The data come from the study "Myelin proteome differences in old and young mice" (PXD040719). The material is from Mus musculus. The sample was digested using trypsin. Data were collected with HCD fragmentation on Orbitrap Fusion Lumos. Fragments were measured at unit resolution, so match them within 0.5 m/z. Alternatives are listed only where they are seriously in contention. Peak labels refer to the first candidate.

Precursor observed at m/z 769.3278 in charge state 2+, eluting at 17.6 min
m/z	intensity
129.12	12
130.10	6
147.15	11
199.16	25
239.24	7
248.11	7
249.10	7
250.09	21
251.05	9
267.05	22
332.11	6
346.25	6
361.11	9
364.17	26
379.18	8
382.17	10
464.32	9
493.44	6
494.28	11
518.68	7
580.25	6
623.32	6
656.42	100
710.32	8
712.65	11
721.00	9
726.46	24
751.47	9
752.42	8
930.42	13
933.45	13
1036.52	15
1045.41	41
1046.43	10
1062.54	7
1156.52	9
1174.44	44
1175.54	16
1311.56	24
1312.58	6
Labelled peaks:
m/z 129.12: y1-H2O
m/z 147.15: y1
m/z 199.16: a2
m/z 250.09: y2
m/z 346.25: b3-H2O
m/z 361.11: y3-H2O
m/z 364.17: b3
m/z 379.18: y3
m/z 493.44: b4
m/z 494.28: y4
m/z 623.32: y5
m/z 656.42: y11^2+
m/z 710.32: y6
m/z 930.42: y8
m/z 1045.41: y9
m/z 1046.43: y9 isotope
m/z 1156.52: y10-H2O
m/z 1174.44: y10
m/z 1175.54: y10 isotope
m/z 1311.56: y11
m/z 1312.58: y11 isotope
First choice: IIHEDGYSEDECK (99%)
Theoretical neutral mass: 1536.6402 Da
Precursor mass error: +0.5 ppm
Backbone bonds with an ion: 10 of 12
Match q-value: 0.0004
Source protein: Guanine nucleotide-binding protein G(i) subunit alpha-3 (Gnai3, Q9DC51)
Protein's organism: Mus musculus
Observed mass: 1536.641 Da
Order taken from the database: G6-Y7